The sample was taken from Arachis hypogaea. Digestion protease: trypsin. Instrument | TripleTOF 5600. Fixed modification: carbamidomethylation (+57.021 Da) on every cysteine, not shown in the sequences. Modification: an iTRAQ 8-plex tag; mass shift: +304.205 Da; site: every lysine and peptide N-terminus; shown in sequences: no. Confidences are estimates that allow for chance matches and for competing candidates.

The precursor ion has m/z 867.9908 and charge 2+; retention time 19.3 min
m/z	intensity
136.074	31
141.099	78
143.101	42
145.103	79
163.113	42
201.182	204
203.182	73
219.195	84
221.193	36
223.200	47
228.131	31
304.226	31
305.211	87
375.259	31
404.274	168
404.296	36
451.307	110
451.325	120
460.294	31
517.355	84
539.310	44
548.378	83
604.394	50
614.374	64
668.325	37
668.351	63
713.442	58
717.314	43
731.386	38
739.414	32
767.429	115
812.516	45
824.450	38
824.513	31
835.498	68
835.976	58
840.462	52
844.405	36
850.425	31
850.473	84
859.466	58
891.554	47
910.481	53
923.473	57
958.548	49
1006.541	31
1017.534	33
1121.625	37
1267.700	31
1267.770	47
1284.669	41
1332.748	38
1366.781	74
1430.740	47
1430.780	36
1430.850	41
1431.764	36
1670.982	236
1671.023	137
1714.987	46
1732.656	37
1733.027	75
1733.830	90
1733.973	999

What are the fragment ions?
ion	m/z
y1	451.33
y2	614.37
y3	713.44
y4	812.52
b1	404.27
b2	517.36
b3	604.39
b6	923.47
b8	1121.63
b9	1284.67
y9-CH4SO	1267.70
b7-CH4SO	958.55
precursor-NH3++	859.47
imm(Y)	136.07
cleaved tag	305.21

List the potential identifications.
VLSGM[+15.9949]DVVYK - near certain